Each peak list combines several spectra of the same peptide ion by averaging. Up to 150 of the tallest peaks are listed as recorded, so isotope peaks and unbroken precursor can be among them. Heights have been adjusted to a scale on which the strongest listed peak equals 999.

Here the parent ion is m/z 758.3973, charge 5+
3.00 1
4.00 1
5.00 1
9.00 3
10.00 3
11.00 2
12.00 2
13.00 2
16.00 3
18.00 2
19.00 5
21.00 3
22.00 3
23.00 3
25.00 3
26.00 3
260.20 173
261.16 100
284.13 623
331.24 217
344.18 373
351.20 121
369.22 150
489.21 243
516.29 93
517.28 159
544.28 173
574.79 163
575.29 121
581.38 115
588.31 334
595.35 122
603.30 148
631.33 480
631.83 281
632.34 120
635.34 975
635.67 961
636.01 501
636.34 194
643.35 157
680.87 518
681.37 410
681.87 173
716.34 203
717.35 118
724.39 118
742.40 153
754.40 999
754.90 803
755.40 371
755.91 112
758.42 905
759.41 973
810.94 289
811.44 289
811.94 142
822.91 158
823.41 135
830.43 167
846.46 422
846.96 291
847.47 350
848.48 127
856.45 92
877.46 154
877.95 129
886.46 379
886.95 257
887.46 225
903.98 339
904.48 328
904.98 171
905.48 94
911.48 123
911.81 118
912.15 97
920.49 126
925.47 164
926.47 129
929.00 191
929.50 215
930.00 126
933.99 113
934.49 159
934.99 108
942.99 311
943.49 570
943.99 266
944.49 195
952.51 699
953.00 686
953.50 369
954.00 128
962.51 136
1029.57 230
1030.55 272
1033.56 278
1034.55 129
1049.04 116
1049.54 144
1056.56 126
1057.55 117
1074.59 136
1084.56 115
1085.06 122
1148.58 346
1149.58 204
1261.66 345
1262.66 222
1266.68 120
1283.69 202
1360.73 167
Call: ELEKLENSLGGIKDMGGLPDALFVIDADHEHIAIK
Chance of being right: 99%
Runners-up: n/a
Bonds covered: 18 of 34
Protein match: Small ribosomal subunit protein uS2 (rpsB, P0A7V0)
Protein positions: 140-174
Labelled peaks:
m/z 754.40: y13^2+
m/z 635.34: y17^3+
m/z 635.67: y17^3+ iso1
m/z 754.90: y13^2+ iso1
m/z 952.51: y17^2+
m/z 953.00: y17^2+ iso1
m/z 284.13: int(PDA)
m/z 943.49: b18^2+ iso1
m/z 680.87: y12^2+
m/z 636.01: y17^3+ iso2
m/z 631.33: y11^2+
m/z 846.46: y15^2+
m/z 681.37: y12^2+ iso1
m/z 886.46: b17^2+
m/z 344.18: a3
m/z 755.40: y13^2+ iso2
m/z 953.50: y17^2+ iso2
m/z 847.47: y15^2+ iso2
m/z 1148.58: y10
m/z 1261.66: y11
m/z 903.98: y16^2+
m/z 904.48: y16^2+ iso1
m/z 942.99: b18^2+
m/z 846.96: y15^2+ iso1
m/z 810.94: y14^2+
m/z 811.44: y14^2+ iso1
m/z 631.83: y11^2+ iso1
m/z 1033.56: y9
m/z 943.99: b18^2+ iso2
m/z 886.95: b17^2+ iso1
m/z 887.46: b17^2+ iso2
m/z 1262.66: y11 iso1
m/z 331.24: y3
m/z 1149.58: y10 iso1
m/z 1283.69: b12
m/z 944.49: b18^2+ iso3
m/z 636.34: y17^3+ iso3
m/z 544.28: int(PDALF)
m/z 260.20: y2
m/z 681.87: y12^2+ iso2
m/z 904.98: y16^2+ iso2
m/z 1360.73: y12
m/z 925.47: b8-H2O
m/z 574.79: y10^2+
m/z 934.49: b18-NH3^2+
m/z 517.28: y9^2+
m/z 643.35: int(PDALFV)
m/z 742.40: b6
m/z 1049.54: b20^2+ iso1
m/z 811.94: y14^2+ iso2
m/z 962.51: y8
m/z 1034.55: y9 iso1
m/z 926.47: b8-H2O iso1
m/z 954.00: y17^2+ iso3
m/z 1056.56: b9
m/z 911.48: y26^3+
m/z 1085.06: b21^2+ iso1
m/z 595.35: b5-H2O
m/z 575.29: y10^2+ iso1
m/z 632.34: y11^2+ iso2
m/z 724.39: b6-H2O
m/z 911.81: y26^3+ iso1
m/z 1057.55: y20-NH3^2+
m/z 1049.04: b20^2+
m/z 1084.56: b21^2+
m/z 581.38: y5
m/z 933.99: b18-H2O^2+
m/z 755.91: y13^2+ iso3
m/z 934.99: b18-NH3^2+ iso1
m/z 261.16: int(LF)
m/z 912.15: y26^3+ iso2
m/z 905.48: y16^2+ iso3
m/z 856.45: b7

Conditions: Species sampled: Escherichia coli. Frag. method: HCD.